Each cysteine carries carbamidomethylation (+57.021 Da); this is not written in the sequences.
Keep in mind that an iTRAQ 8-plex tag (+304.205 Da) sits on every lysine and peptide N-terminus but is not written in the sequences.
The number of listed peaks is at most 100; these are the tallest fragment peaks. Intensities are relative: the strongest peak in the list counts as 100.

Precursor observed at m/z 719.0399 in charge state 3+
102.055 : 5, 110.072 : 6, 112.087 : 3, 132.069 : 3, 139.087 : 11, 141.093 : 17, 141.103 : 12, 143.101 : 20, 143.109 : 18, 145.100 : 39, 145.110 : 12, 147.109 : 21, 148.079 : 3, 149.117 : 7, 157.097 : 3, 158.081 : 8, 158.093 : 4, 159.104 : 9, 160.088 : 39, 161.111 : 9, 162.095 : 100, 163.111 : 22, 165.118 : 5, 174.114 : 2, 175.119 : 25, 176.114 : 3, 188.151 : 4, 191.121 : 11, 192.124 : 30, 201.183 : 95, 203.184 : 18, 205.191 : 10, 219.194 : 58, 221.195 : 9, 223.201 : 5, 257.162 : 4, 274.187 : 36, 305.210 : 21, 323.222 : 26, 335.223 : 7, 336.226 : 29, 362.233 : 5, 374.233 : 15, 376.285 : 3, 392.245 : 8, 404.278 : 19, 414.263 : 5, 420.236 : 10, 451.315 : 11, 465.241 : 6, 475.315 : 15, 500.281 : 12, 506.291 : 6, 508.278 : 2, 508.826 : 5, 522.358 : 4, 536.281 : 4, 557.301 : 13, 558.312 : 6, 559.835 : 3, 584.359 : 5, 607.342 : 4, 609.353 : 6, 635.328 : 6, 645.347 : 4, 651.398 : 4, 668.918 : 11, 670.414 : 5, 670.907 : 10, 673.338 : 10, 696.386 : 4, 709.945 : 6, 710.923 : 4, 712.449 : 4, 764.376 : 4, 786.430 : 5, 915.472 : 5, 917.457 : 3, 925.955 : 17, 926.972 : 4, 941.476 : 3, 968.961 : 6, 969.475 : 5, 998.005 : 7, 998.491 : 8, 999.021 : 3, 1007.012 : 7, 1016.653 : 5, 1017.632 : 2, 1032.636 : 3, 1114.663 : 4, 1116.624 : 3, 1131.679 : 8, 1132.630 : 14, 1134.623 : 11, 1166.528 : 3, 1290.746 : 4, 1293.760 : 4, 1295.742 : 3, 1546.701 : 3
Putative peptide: SNEEGSEEKGPEVR - 0.90
Mods: only the fixed ones
Calculated monoisotopic mass: 2154.1014 Da
Precursor error: -1.6 ppm
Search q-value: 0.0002
From protein: 14-3-3 protein sigma (SFN, P31947)
Location: 69-82
Taxon: Homo sapiens
Order not shown by the fragments: G5-E7, P11-E12
Peak labels:
- Imm-E, 102.055
- Imm-R-NH3, 112.087
- y1-NH3, 158.093
- y1, 175.119
- y2-NH3, 257.162
- y2, 274.187
- b1, 392.245
- y4, 500.281
- b2, 506.291
- y5, 557.301
- y7^2+, 559.835
- a3, 607.342
- b3, 635.328
- y10^2+, 696.386
- b4, 764.376
- b12^2+, 941.476
- b8, 1166.528

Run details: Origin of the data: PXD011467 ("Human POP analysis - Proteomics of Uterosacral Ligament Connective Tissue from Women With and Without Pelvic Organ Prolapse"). In terms of species, the sample is from Homo sapiens. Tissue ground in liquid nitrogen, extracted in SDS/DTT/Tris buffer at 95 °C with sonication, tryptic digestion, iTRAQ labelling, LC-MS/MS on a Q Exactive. Sample details: material: uterosacral ligament connective tissue. Protein cleavage by trypsin. The instrument used was Q Exactive.